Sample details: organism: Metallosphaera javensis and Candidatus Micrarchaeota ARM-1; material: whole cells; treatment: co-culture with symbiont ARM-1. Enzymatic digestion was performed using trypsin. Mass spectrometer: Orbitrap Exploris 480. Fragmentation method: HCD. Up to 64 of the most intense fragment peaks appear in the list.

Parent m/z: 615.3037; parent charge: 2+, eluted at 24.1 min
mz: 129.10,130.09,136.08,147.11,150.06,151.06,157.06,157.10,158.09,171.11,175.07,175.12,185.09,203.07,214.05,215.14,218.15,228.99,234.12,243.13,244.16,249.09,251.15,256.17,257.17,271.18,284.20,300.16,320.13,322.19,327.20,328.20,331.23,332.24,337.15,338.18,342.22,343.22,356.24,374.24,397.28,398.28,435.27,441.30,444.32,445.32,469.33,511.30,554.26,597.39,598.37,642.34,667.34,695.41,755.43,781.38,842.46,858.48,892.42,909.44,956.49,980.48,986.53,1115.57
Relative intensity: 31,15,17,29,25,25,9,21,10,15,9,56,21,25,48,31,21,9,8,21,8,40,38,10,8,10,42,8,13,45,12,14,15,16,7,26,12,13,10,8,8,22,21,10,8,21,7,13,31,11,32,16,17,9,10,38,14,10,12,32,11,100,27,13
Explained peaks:
ion	m/z
y1 +K	147.11
y3 +QV	374.24
y4 +H	511.30
y5 +M	642.34
y6 +L	755.43
y7 +S	842.46
y8 +N	956.49
b2 +SD	203.07
y1-H2O	129.10
y1-NH3	130.09
a2	175.07
Hits: {"SDANSLMHQVK": "fairly confident"}
Modifications: none
Calculated monoisotopic mass: 1228.5870 Da
Precursor error: +4.7 ppm
Matched intensity: 14%
Observed mass: 1228.593 Da